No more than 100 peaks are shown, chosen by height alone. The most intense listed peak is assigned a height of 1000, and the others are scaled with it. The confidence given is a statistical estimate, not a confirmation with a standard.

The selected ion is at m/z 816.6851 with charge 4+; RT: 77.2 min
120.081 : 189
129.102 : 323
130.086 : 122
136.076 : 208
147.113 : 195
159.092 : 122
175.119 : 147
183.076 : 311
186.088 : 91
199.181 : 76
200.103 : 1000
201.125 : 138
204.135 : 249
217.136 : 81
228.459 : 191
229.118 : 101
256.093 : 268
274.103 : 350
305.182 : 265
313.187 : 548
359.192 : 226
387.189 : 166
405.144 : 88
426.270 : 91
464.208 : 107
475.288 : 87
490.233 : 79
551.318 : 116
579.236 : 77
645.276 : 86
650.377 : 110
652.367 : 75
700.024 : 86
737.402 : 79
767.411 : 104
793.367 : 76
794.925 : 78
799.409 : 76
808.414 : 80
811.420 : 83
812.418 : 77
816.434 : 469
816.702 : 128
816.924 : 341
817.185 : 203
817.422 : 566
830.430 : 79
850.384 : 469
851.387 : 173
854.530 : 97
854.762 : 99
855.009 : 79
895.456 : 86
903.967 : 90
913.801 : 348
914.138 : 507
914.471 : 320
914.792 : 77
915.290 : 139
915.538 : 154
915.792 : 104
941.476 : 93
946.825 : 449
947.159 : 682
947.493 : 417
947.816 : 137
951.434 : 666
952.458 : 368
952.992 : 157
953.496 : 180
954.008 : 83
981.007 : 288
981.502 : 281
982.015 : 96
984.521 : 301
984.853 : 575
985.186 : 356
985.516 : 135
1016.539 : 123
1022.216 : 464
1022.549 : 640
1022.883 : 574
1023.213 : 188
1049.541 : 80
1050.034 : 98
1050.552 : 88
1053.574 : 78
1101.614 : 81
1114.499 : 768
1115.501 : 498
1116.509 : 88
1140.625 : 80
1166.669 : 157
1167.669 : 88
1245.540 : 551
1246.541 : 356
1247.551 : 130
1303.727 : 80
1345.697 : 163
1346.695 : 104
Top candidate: AQLIVGWRELHGPFSQVEDLERVEGITGK
Chance of being right: 0.99
Chemical formula: C146H231N41O44
Monoisotopic mass: 3262.7099 Da
Error: +0.4 ppm
Intensity explained: 52%
Backbone bonds with an ion: 14 of 28
Protein: Kinesin-like protein KIF22 (KIF22, Q14807)
Measured neutral mass: 3262.711 Da
Assigned peaks: Imm-F at 120.081 | y1-H2O at 129.102 | y1-NH3 at 130.086 | y1 at 147.113 | Imm-W at 159.092 | b2-NH3 at 183.076 | b2 at 200.103 | y4-NH3++ at 201.125 | y2 at 204.135 | internal-VE at 229.118 | y3 at 305.182 | b3 at 313.187 | b4 at 426.270 | y5 at 475.288 | y10++ at 551.318 | b11++ at 652.367 | y19+++ at 700.024 | y15++ at 830.430 | y16-NH3++ at 895.456 | y16++ at 903.967 | y24+++ at 913.801 | y24+++ isotope at 914.138 | y24+++ 2nd isotope at 914.471 | y25+++ at 946.825 | y25+++ isotope at 947.159 | y25+++ 2nd isotope at 947.493 | y18++ at 981.007 | y18++ isotope at 981.502 | y26+++ at 984.521 | y26+++ isotope at 984.853 | y26+++ 2nd isotope at 985.186 | y26+++ 3rd isotope at 985.516 | y27+++ at 1022.216 | y27+++ isotope at 1022.549 | y27+++ 2nd isotope at 1022.883 | y27+++ 3rd isotope at 1023.213 | y19++ at 1049.541 | y19++ isotope at 1050.034 | b10 at 1166.669 | b10 isotope at 1167.669 | b11 at 1303.727 | y12 at 1345.697 | y12 isotope at 1346.695
Looks chimeric with: GTDIMYTGTLDCWR (2+, m/z 816.36): y1 at 175.119 | b3 at 274.103 | b4 at 387.189 | y3 at 464.208 | y4 at 579.236 | y6 at 793.367 | y7 at 850.384 | y8 at 951.434 | y9 at 1114.499 | y10 at 1245.540

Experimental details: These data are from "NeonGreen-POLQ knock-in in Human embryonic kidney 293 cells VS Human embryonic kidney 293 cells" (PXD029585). Organism(s): Homo sapiens. The sample: strain: HEK-293T; material: nuclear extract; extract: mNeonGreen-Trap immunoprecipitation. Protein digestion was performed with trypsin. Note that the data were acquired on Orbitrap Exploris 480 with HCD fragmentation.